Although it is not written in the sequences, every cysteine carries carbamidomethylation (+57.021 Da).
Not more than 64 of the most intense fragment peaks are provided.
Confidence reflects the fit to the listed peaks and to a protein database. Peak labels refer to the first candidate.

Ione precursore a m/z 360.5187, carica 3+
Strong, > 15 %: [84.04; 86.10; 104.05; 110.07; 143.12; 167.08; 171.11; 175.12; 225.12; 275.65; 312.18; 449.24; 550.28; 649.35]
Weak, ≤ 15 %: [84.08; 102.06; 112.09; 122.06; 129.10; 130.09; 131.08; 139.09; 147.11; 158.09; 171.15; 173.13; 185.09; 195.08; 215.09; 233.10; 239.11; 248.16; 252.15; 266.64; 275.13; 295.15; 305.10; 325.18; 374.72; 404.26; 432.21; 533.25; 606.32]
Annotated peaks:
84.04: E-H2O immonium
102.06: a1
104.05: M immonium
110.07: H immonium
112.09: R-NH3 immonium
143.12: internal-AV-CO
158.09: y1-NH3
171.11: internal-AV
175.12: y1
225.12: y3(2+)
233.10: a2
239.11: internal-TH
266.64: y4-H2O(2+)
275.65: y4(2+)
295.15: y2-NH3
312.18: y2
325.18: y5(2+)
374.72: y6(2+)
432.21: y3-NH3
449.24: y3
533.25: y4-NH3
550.28: y4
649.35: y5
Best hit: EMAVVTHHR [99%]
Modifications: none
Calculated mass: 1078.5342 Da
Bond coverage: 6 of 8

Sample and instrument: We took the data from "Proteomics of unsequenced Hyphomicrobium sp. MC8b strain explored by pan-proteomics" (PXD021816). Sample organism: Hyphomicrobium sp. MC8b. Sample details: strain: MC8b; material: cells; medium: mineral minimal medium; time: exponential phase; genome: PRJEB40967. Protein digestion was performed with trypsin. The spectra were recorded on Q Exactive HF.